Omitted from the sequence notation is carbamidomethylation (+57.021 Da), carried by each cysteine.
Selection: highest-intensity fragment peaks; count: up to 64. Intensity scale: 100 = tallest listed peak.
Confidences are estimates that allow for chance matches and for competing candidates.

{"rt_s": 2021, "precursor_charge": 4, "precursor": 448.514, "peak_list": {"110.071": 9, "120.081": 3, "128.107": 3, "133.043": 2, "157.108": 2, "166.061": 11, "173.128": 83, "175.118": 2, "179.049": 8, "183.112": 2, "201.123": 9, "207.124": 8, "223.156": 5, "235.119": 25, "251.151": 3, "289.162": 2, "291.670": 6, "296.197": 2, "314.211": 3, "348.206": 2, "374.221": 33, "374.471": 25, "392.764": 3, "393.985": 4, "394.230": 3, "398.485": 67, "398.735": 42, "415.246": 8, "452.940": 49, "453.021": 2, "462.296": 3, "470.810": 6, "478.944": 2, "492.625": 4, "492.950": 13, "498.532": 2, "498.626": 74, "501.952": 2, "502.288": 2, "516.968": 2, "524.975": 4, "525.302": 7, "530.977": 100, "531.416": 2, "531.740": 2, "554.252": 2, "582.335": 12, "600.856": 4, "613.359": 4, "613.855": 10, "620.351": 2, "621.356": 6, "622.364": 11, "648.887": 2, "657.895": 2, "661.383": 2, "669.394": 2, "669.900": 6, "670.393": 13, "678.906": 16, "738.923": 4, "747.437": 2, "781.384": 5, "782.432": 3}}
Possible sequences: {"SIPHITSDRLLIRGGR": 0.99}
Mods: none
Calculated mass: 1790.0275 Da
Explained intensity: 83%
Protein: Dihydropyrimidinase-related protein 1 (Crmp1, P97427)
Species: Mus musculus
Identified fragments:
y1	175.12
y3	289.16
y7^2	392.76
y8^2	470.81
y8^3	314.21
y11^2	622.36
y11^3	415.25
y12^2	678.91
y12^3	452.94
y13^2	747.44
y13^3	498.63
y13^4	374.22
y14^3	530.98
y14^4	398.49
b2	201.12
y1-H2O	157.11
y8-NH3^2	462.30
y11-H2O^2	613.36
y11-NH3^2	613.86
y12-H2O^2	669.90
y12-NH3^2	670.39
y13-NH3^2	738.92
b2-H2O	183.11
a2	173.13
internal PH-CO	207.12
internal HI-CO	223.16
internal PH	235.12
internal HI	251.15
imm H	110.07
y13^4+i	374.47
y14^4+i	398.74

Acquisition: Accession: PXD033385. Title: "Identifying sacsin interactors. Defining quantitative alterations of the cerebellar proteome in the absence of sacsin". The study covers Homo sapiens and Mus musculus. Sample details: strain: C57BL/6; material: cerebellum; genotype: Sacs knockout; extract: whole tissue lysate (8 M urea); method: Orbitrap Exploris 480. The protease used was trypsin. How were the ions fragmented? By HCD.